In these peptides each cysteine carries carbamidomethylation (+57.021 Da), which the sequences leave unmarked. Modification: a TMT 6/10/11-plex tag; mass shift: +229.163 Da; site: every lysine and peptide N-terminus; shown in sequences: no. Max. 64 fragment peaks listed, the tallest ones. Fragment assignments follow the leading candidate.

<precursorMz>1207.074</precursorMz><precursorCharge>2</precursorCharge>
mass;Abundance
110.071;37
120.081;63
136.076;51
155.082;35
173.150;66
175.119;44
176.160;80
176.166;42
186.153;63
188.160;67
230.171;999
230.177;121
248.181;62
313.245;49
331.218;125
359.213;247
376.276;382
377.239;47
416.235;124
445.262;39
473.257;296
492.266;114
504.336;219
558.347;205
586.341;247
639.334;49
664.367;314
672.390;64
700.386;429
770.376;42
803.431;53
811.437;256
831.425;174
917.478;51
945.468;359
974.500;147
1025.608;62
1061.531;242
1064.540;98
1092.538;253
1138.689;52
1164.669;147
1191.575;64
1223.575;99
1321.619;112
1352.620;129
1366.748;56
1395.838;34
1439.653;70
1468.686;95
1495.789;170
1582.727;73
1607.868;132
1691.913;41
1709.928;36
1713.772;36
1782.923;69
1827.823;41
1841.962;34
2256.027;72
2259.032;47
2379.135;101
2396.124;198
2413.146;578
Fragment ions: immonium F = 120.081; immonium Y = 136.076; tag ion = 230.171; a1 = 331.218; b1 = 359.213; y1 = 376.276; b2 = 416.235; a3 = 445.262; b3 = 473.257; y2 = 504.336; a4 = 558.347; b4 = 586.341; y3 = 664.367; a5 = 672.390; b5 = 700.386; a6 = 803.431; y4 = 811.437; b6 = 831.425; a7 = 917.478; b7 = 945.468; y5 = 974.500; y6 = 1061.531; a8 = 1064.540; b8 = 1092.538; b9 = 1223.575; y8 = 1321.619; b10 = 1352.620; b11 = 1439.653; y9 = 1468.686; y10 = 1582.727; y11 = 1713.772; y12 = 1827.823; precursor = 2413.146
Call: EGGLNMNFMESYFCQK (prob. 99%)
Matched intensity: 75%
Source protein: Desmoglein-1 (DSG1, Q02413)
Position in protein: 686-701
Species: Homo sapiens
Precursor neutral mass: 2412.133 Da
Order not fixed by the main ion series: none

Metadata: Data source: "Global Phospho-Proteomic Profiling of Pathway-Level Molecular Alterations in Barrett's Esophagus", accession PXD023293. Material from Homo sapiens was analysed. Enzyme: trypsin. Data were collected on Q Exactive HF-X. Fragment m/z values are singly charged equivalents where a charge could be assigned, and as recorded otherwise.